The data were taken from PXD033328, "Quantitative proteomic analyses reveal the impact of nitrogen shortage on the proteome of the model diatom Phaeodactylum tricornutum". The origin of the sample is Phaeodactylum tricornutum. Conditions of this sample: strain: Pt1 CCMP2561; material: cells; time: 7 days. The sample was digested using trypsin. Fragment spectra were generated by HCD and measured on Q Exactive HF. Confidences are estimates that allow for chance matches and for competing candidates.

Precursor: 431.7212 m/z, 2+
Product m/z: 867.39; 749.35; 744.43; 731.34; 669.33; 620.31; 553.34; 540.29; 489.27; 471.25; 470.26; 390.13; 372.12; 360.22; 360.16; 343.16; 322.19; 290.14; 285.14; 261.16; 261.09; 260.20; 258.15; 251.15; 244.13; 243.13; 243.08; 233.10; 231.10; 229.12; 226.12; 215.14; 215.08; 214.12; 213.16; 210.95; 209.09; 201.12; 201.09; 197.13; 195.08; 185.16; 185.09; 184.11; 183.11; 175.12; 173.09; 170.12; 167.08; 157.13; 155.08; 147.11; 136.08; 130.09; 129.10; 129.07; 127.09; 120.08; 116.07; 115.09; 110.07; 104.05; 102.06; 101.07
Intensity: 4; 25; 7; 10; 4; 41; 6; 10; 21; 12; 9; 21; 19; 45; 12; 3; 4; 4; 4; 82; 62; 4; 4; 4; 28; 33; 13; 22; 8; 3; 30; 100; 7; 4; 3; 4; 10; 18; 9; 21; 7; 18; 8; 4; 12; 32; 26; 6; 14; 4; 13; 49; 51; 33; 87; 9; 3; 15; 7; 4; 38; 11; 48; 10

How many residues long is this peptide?
It has 7 residues.

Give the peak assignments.
147.11 y1; 261.16 y2; 360.22 y3; 489.27 y4; 620.31 y5; 749.35 y6; 243.13 b2; 129.10 y1-H2O; 130.09 y1-NH3; 244.13 y2-NH3; 471.25 y4-H2O; 731.34 y6-H2O; 215.14 a2; 360.16 int MEV; 372.12 int EME-H2O; 390.13 int EME; 102.06 imm. E; 104.05 imm. M

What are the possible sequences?
1) IEMEVNK (near certain)

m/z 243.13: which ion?
Peak at m/z 243.13, assigned b2: the first 2 residues (IE), charge 1+.